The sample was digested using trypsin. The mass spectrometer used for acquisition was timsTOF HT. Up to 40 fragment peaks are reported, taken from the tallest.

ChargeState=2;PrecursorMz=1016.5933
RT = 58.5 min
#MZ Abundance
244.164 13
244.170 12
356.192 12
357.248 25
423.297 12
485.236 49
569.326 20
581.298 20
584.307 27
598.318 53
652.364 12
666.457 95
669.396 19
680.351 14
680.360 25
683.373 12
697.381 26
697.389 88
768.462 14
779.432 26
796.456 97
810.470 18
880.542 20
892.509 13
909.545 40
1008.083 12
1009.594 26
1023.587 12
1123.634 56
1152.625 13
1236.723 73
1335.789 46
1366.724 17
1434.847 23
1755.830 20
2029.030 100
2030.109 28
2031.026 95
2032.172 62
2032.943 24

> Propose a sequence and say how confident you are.
LNQELVVLNEDVPVLIPK
How sure: secure, 99%

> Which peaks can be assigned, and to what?
- y2, 244.164
- y3, 357.248
- y6, 666.457
- y8, 880.542
- y9, 1009.594
- y10, 1123.634
- y11, 1236.723
- y12, 1335.789
- y13, 1434.847
- b3, 356.192
- b4, 485.236
- b5, 598.318
- b6, 697.389
- b7, 796.456
- b8, 909.545
- b9, 1023.587
- b10, 1152.625
- b12, 1366.724
- b5-NH3, 581.298
- b6-NH3, 680.360
- b7-NH3, 779.432
- b8-NH3, 892.509
- a6, 669.396
- a7, 768.462
- parent-NH3^2, 1008.083
- parent, 2032.172
- internal PVLI, 423.297

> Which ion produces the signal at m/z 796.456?
The ion b7 gives the peak at m/z 796.456; it corresponds to the first 7 residues (LNQELVV), charge 1+.

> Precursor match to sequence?
Error +5.1 ppm vs. calculated m/z 1016.5881.

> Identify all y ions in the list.
y2, y3, y6, y8, y9, y10, y11, y12 and y13.